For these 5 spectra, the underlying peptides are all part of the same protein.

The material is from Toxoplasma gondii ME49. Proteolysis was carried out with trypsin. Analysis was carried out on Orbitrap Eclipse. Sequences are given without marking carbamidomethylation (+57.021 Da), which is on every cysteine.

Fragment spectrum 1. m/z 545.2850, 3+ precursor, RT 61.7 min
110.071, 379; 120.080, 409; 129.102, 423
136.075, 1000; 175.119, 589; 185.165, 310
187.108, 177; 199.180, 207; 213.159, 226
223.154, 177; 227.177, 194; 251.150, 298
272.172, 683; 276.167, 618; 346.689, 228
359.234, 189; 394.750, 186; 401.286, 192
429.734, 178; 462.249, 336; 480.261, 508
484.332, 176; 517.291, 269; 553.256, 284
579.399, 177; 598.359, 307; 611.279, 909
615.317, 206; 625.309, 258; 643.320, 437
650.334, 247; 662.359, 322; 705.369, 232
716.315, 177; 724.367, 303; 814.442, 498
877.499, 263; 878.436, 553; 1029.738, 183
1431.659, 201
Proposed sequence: HLQTYLSENM[Oxidation]LLR, probability 99%
Fragment matches: y1 = 175.119, y3 = 401.286, y5 = 662.359, y7 = 878.436, b2 = 251.150, b4 = 480.261, b5 = 643.320, y7-CH4SO = 814.442, b4-H2O = 462.249, b5-H2O = 625.309, a2 = 223.154, Imm-H = 110.071, Imm-Y = 136.075

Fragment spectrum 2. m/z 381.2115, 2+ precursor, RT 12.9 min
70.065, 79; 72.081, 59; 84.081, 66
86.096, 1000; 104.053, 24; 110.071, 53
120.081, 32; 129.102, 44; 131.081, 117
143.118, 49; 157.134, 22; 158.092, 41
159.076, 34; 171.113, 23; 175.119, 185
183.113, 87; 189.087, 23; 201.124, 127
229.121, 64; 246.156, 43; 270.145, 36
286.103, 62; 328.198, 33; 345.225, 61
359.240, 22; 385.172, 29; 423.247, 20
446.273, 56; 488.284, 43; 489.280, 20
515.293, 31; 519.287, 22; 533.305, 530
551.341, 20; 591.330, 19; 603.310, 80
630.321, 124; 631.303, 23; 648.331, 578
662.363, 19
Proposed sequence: IDSTVAR, probability 99%
Fragment matches: y1 = 175.119, y2 = 246.156, y3 = 345.225, y4 = 446.273, y5 = 533.305, y6 = 648.331, b2 = 229.121, y1-NH3 = 158.092, y3-NH3 = 328.198, y5-H2O = 515.293, y6-H2O = 630.321, y6-NH3 = 631.303, a2 = 201.124, int VA-CO = 143.118, int VA = 171.113, int ST = 189.087, Imm-V = 72.081, Imm-L/I = 86.096

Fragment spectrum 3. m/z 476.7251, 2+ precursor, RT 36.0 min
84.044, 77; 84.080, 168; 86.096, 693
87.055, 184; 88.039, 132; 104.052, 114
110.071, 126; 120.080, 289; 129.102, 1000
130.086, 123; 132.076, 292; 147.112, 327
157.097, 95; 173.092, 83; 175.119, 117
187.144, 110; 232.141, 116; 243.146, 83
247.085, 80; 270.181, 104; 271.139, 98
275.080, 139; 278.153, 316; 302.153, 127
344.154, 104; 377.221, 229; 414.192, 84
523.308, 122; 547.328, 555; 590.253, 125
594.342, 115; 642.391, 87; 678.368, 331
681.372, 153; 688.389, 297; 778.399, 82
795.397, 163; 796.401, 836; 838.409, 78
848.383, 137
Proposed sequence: NCMGIVMK, probability 99%
Fragment matches: y1 = 147.112, y2 = 278.153, y3 = 377.221, y5 = 547.328, y6 = 678.368, b2 = 275.080, y1-H2O = 129.102, y1-NH3 = 130.086, a1 = 87.055, a2 = 247.085, int GIV = 270.181, int MGI = 302.153, Imm-K-NH3 = 84.080, Imm-L/I = 86.096, Imm-M = 104.052

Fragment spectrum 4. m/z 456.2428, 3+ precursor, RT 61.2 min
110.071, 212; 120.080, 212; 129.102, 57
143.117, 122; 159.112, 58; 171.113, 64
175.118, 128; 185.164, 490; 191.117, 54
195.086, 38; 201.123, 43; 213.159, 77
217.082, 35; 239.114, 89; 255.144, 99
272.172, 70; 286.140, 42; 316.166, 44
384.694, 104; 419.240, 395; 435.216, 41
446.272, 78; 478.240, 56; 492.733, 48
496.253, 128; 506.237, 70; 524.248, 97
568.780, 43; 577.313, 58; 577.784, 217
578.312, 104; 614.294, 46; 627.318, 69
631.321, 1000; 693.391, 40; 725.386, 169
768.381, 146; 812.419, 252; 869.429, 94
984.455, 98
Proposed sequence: LVGLDTHPDFPR, probability 99%
Fragment matches: y1 = 175.118, y2 = 272.172, y3 = 419.240, y5 = 631.321, y5 2+ = 316.166, y6 = 768.381, y6 2+ = 384.694, y7 = 869.429, y7 2+ = 435.216, y8 = 984.455, y8 2+ = 492.733, y10 2+ = 577.784, y11 2+ = 627.318, b2 = 213.159, y2-NH3 = 255.144, y5-NH3 = 614.294, y10-H2O 2+ = 568.780, a2 = 185.164, int GL-CO = 143.117, int GL = 171.113, int DT = 217.082, int TH = 239.114, int GLD = 286.140, Imm-H = 110.071, Imm-F = 120.080

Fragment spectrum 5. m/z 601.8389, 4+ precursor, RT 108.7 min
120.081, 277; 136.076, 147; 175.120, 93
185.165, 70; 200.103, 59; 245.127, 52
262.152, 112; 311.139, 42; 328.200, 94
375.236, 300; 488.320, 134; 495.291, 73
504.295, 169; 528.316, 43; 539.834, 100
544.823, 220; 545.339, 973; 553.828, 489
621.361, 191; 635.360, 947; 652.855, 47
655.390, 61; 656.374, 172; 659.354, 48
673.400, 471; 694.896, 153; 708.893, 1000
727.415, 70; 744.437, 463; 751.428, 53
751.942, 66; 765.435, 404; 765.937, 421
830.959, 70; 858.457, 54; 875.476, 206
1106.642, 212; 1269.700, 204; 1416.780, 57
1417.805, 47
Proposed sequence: IVGHRLPFSVYFLMAQGILSR, probability 99%
Fragment matches: y1 = 175.120, y2 = 262.152, y3 = 375.236, y4 = 488.320, y5 = 545.339, y6 = 673.400, y7 = 744.437, y8 = 875.476, b9 2+ = 504.295, b10 = 1106.642, b10 2+ = 553.828, b11 = 1269.700, b11 2+ = 635.360, b12 = 1416.780, b12 2+ = 708.893, b13 2+ = 765.435, b14 2+ = 830.959, y2-NH3 = 245.127, y5-NH3 = 528.316, y6-H2O = 655.390, y6-NH3 = 656.374, y6-H2O 2+ = 328.200, y7-NH3 = 727.415, y8-NH3 = 858.457, b9-H2O 2+ = 495.291, b10-H2O 2+ = 544.823, a2 = 185.165, int AQ = 200.103, int YF = 311.139, Imm-F = 120.081, Imm-Y = 136.076, b13 2+ 13C = 765.937

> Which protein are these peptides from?
Exonuclease 1 (TGME49_212250, S8G5D9).

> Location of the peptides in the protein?
HLQTYLSENMLLR (5-17), IVGHRLPFSVYFLMAQGILSR (318-338), IDSTVAR (417-423), NCMGIVMK (655-662), LVGLDTHPDFPR (755-766).

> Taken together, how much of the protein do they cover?
61 of 767 amino acid residues (8%).